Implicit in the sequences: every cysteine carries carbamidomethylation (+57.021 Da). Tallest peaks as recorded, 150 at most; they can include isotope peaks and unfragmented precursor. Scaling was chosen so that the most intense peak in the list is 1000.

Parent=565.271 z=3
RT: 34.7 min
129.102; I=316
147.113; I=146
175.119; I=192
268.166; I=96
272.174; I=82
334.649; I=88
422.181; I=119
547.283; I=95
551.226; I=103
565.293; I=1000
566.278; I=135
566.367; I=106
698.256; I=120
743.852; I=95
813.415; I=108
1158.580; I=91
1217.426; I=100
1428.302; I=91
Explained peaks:
175.119	y1
268.166	internal PAV
422.181	y3
551.226	y4
698.256	y5
Possible sequences:
#1 KPAVAVSSQQM[Oxidation]ESCR - 0.90
Modified residues: oxidation on M11 | Formula: C67H116N22O25S2 | Monoisotopic mass: 1692.7923 Da | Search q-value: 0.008 | Source protein: Cryptochrome-2 (Cry2, Q9R194) | Position in protein: 183-197 | Precursor neutral mass: 1692.791 Da | Stretches of unproven order: K1-Q10, S13-C14

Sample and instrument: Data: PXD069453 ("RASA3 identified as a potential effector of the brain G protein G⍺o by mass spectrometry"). The sample originates from Mus musculus. Sample conditions: material: whole brain lysate immunoprecipitate; treatment: control IgG IP; extract: gel plug in-gel tryptic digest. The peptides result from digestion with trypsin. Instrument and fragmentation method: Q Exactive Plus, HCD.